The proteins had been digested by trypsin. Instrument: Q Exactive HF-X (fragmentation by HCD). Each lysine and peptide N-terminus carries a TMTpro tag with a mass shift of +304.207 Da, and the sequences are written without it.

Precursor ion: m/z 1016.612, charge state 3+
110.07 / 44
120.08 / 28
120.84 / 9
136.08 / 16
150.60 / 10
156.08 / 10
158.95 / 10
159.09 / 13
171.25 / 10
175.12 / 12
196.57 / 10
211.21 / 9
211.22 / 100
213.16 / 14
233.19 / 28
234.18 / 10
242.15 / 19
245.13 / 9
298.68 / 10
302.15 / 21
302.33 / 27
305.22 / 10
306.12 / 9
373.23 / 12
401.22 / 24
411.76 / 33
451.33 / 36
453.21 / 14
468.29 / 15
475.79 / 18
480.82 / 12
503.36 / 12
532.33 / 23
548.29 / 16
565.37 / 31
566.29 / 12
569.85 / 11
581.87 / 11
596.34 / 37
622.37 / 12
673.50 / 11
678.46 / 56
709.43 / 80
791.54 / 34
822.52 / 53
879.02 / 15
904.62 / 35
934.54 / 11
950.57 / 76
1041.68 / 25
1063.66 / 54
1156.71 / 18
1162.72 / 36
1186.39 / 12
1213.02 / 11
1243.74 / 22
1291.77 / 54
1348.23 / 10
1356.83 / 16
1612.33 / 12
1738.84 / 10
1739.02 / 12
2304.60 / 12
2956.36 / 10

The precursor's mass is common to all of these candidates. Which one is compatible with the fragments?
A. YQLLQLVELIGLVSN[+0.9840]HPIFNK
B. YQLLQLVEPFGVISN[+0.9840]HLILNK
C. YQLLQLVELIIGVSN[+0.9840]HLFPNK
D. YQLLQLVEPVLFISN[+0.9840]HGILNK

The answer is YQLLQLVEPFGVISN[+0.9840]HLILNK, option B. Matches (b and y ions) = 11 for A, 19 for B, 11 for C and 13 for D.

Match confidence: very high
Fragment annotation: {"709.43": "b3", "950.57": "b5", "678.46": "y3", "1063.66": "b6", "1291.77": "b8", "822.52": "b4", "110.07": "immonium H", "596.34": "b2", "451.33": "y1", "1162.72": "b7", "904.62": "y5", "791.54": "y4", "565.37": "y2", "120.08": "immonium F", "1041.68": "y6", "401.22": "PFGV internal", "1243.74": "y8", "302.15": "PFG internal", "242.15": "QL internal", "1156.71": "y7", "136.08": "immonium Y", "1356.83": "y9", "879.02": "y13(2+)", "468.29": "b1", "453.21": "ISN[+0.9840]H internal", "213.16": "LV internal", "622.37": "y8(2+)", "1739.02": "y13-H2O", "934.54": "y14-H2O(2+)", "245.13": "PF internal"}